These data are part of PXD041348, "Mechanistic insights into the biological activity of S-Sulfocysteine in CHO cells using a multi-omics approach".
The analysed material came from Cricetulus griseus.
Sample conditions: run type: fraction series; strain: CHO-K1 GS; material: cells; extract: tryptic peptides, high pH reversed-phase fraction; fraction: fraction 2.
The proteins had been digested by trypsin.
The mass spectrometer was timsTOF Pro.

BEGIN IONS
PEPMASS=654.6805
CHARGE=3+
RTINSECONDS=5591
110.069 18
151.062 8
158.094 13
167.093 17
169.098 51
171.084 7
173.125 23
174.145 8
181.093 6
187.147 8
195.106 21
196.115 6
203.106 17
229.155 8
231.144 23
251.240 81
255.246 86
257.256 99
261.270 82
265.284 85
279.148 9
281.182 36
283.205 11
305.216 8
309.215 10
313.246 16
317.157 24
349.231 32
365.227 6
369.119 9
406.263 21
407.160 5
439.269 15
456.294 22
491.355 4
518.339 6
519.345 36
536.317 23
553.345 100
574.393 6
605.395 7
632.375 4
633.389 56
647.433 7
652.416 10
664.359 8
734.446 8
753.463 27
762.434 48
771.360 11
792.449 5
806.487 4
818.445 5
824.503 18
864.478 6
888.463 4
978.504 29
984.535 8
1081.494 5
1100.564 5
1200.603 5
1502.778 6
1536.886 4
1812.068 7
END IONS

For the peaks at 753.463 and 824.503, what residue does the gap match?
Peak-to-peak difference 71.040; matches alanine (A), residue mass 71.037.

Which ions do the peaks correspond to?
y4 (456.29); y5 +P (553.35); y6 +V (652.42); y7 +T (753.46); y8 +A (824.50); y9 +C(cam) (984.54); y11 +TD (1200.60); b1 +(tmtpro)-T (406.26); b2 +L (519.35); b3 +N (633.39); b4 +E (762.43); b6 +TD (978.50); y1-NH3 (158.09); y4-NH3 (439.27); y5-NH3 (536.32); y8-H2O (806.49); a2 (491.36); a3 (605.40); whole tag (305.22)

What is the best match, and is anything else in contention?
  (tmtpro)-TLNETDC(cam)ATVPPAIR, probability 99%